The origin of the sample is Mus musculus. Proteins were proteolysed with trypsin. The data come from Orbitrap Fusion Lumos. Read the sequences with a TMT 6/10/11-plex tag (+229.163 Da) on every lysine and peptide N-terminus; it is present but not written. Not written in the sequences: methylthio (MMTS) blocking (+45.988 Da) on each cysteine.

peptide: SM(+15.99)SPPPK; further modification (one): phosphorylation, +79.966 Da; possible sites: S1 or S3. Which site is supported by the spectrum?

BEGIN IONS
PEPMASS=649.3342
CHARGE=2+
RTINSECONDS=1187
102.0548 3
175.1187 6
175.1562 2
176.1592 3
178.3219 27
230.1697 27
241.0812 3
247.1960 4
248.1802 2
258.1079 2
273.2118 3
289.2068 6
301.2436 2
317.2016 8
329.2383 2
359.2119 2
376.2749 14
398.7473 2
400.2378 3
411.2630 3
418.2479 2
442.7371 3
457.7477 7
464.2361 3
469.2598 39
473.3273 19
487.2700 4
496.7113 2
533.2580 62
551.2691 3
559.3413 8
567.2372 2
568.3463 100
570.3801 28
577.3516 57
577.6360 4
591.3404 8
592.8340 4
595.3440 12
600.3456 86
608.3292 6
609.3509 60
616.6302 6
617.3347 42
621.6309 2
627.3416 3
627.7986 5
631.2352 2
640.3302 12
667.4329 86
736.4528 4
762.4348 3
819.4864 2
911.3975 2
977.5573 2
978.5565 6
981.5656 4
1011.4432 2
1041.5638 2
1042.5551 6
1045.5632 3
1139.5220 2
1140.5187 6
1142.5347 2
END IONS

The assignment to S3 agrees with b1 at 317.2016 and b2 at 464.2361, while the assignment to S1 does not. Modified at S3: SM(+15.99)S(+79.97)PPPK.

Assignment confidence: 99%
Fragment matches:
| m/z | ion |
|---|---|
| 230.1697 | cleaved tag |
| 289.2068 | a1 |
| 317.2016 | b1 |
| 376.2749 | y1 |
| 400.2378 | b2-CH4SO |
| 464.2361 | b2 |
| 473.3273 | y2 |
| 533.2580 | b3-H3PO4 |
| 567.2372 | b3-CH4SO |
| 570.3801 | y3 |
| 600.3456 | parent-H3PO4++ |
| 617.3347 | parent-CH4SO++ |
| 631.2352 | b3 |
| 640.3302 | parent-H2O++ |
| 667.4329 | y4 |
| 736.4528 | y5-H3PO4 |